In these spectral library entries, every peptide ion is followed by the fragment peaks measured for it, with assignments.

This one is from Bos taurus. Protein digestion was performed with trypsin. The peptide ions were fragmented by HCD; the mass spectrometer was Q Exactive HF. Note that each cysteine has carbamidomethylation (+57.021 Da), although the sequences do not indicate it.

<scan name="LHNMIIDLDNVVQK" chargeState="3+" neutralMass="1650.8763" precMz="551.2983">
<masses>110.071 120.081 129.102 130.085 136.075 147.113 165.102 175.119 183.113 185.164 186.124 187.144 199.180 201.123 210.622 211.180 214.119 217.138 227.175 227.490 228.135 229.118 230.077 234.625 239.175 243.136 251.150 257.163 258.144 275.171 284.171 291.166 308.106 329.144 345.592 359.171 365.193 374.240 411.142 428.215 468.237 473.310 496.232 525.265 557.257 581.316 587.354 609.316 631.341 633.328 634.314 702.376 720.370 722.400 744.425 751.361 775.428 815.460 837.430 864.454 875.465 876.456 898.480 930.487</masses>
<heights>0.41 0.75 0.30 0.16 0.16 0.36 0.16 0.34 0.10 0.25 0.10 0.16 1.00 0.40 0.10 0.37 0.10 0.10 0.42 0.22 0.23 0.37 0.20 0.10 0.36 0.12 0.62 0.17 0.35 0.31 0.13 0.19 0.12 0.13 0.14 0.14 0.64 0.36 0.14 0.12 0.17 0.16 0.97 0.12 0.16 0.23 0.24 0.88 0.17 0.12 0.31 0.56 0.18 0.14 0.10 0.41 0.10 0.21 0.31 0.19 0.21 0.18 0.10 0.32</heights>
<ann>"immonium H" "" "y1-H2O" "y1-NH3" "" "y1" "" "" "" "" "internal NV-CO" "" "internal II-CO" "internal ID-CO" "" "" "internal NV" "" "internal II" "" "internal VQ" "internal ID" "internal DN" "" "" "" "b2" "" "y2-NH3" "y2" "" "" "" "internal DNV" "" "internal NMI" "b3" "y3" "" "internal DNVV" "a4" "y4" "b4" "" "" "" "y5" "b5" "" "" "" "y6" "" "b6" "" "" "" "y7" "b7" "" "" "" "" "y8"</ann>
</scan>
Confidence: 99%

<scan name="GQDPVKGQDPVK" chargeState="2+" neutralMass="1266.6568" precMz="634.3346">
<masses>110.071 129.102 130.086 141.065 147.113 157.134 159.076 169.060 169.134 171.076 175.119 185.092 185.129 186.087 187.071 197.129 212.104 213.086 256.166 258.110 258.146 275.172 284.086 284.123 284.160 301.113 325.219 341.144 343.234 358.170 372.188 429.209 474.229 484.283 494.223 494.723 542.736 570.258 599.277 607.774 616.777 625.330 625.799 626.312 643.338 689.318 690.330 740.361 758.356 759.340 771.433 804.355 809.422 851.381 861.366 870.503 924.437 925.433 967.561 1082.596 1084.469 1119.510 1120.490 1232.550</masses>
<heights>0.24 0.27 0.13 0.09 0.31 0.22 0.22 0.15 0.17 0.54 0.24 0.09 0.10 0.25 0.46 0.11 0.08 0.15 0.10 0.17 0.10 0.08 0.09 0.10 0.19 0.12 0.09 0.09 0.37 0.10 0.26 0.11 0.22 0.30 0.10 0.18 0.25 0.10 0.08 0.10 1.00 0.31 0.15 0.12 0.26 0.26 0.10 0.10 0.20 0.10 0.26 0.11 0.11 0.11 0.47 0.09 0.19 0.33 0.27 0.12 0.19 0.08 0.08 0.78</heights>
<ann>"" "y1-H2O" "y1-NH3" "" "y1" "" "" "b2-NH3" "" "" "" "" "" "b2" "" "" "" "" "" "" "" "" "b3-NH3" "" "" "b3" "" "internal QDP" "y3" "" "" "internal KGQD" "" "y9²⁺" "" "" "" "" "" "" "" "b6" "" "y6-NH3" "y6" "" "" "" "" "" "y7" "" "" "" "" "y8" "" "b9" "y9" "y10" "" "" "" ""</ann>
</scan>
Confidence: 99%

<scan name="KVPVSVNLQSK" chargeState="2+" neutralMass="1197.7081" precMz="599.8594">
<masses>110.071 120.079 129.102 129.114 130.084 130.104 136.076 147.113 155.080 169.097 169.133 173.092 175.119 177.102 183.149 186.088 187.107 197.128 200.138 201.087 204.134 215.102 216.134 217.082 226.155 228.135 228.170 234.144 240.133 242.149 244.166 245.076 247.108 251.102 258.144 260.106 265.119 279.097 344.146 362.196 390.124 408.135 460.253 486.280 507.231 508.243 523.164 525.267 571.282 572.300 588.309 589.322 711.343 775.428 781.427 798.446 830.470 874.507 926.532 971.552 998.452 1013.570 1107.520 1108.525</masses>
<heights>0.08 0.06 1.00 0.06 0.07 0.09 0.27 0.17 0.07 0.17 0.17 0.18 0.15 0.14 0.21 0.07 0.32 0.11 0.07 0.18 0.16 0.35 0.16 0.11 0.07 0.07 0.09 0.08 0.08 0.06 0.62 0.23 0.06 0.14 0.12 0.06 0.09 0.11 0.07 0.06 0.06 0.06 0.11 0.19 0.08 0.07 0.08 0.10 0.11 0.08 0.13 0.10 0.06 0.26 0.08 0.62 0.12 0.08 0.09 0.34 0.09 0.12 0.09 0.12</heights>
<ann>"" "" "y1-H2O" "" "y1-NH3" "y1-H2O 13C" "" "y1" "" "" "" "" "" "" "" "" "" "" "" "" "" "" "y2-H2O" "" "" "" "b2" "y2" "" "" "" "" "" "" "" "" "" "" "" "" "" "" "" "y9²⁺" "" "" "" "" "" "y5-NH3" "" "y5" "" "y7" "" "" "" "y8" "" "y9" "" "" "" ""</ann>
</scan>
Confidence: 99%

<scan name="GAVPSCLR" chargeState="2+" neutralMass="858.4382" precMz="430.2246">
<masses>110.072 112.087 120.080 129.065 129.102 130.065 130.086 147.065 147.113 149.045 150.045 157.061 157.108 158.093 159.091 167.056 171.113 175.119 183.113 185.092 197.129 199.109 199.181 213.088 215.141 225.045 226.158 227.114 240.099 244.132 244.165 255.111 270.124 271.148 272.136 284.182 298.118 316.663 325.986 341.017 342.018 343.015 359.028 360.029 361.026 373.201 413.192 424.255 442.267 448.234 470.307 480.291 488.231 490.298 533.234 535.263 543.315 567.359 601.209 601.316 603.383 615.297 632.316 646.338</masses>
<heights>0.10 0.04 0.04 0.04 0.17 0.10 0.07 0.07 0.12 0.27 0.09 0.05 0.05 0.12 0.10 0.04 0.04 0.35 0.04 0.04 0.08 0.04 0.04 0.05 0.04 0.05 0.05 0.06 0.04 0.04 0.29 0.05 0.06 0.08 0.36 0.06 0.05 0.27 0.06 0.30 1.00 0.32 0.25 0.81 0.22 0.04 0.14 0.05 0.07 0.07 0.18 0.07 0.04 0.12 0.05 0.22 0.08 0.12 0.06 0.04 0.07 0.05 0.75 0.04</heights>
<ann>"" "immonium R-NH3" "" "b2" "" "" "" "" "" "" "" "" "y1-H2O" "y1-NH3" "" "" "" "y1" "" "" "" "" "" "" "" "" "" "" "" "" "" "" "" "" "" "" "" "y5²⁺" "" "" "" "" "" "" "" "" "" "" "" "y3" "" "" "" "" "" "y4" "" "" "" "" "" "y5-NH3" "y5" ""</ann>
</scan>
Confidence: 99%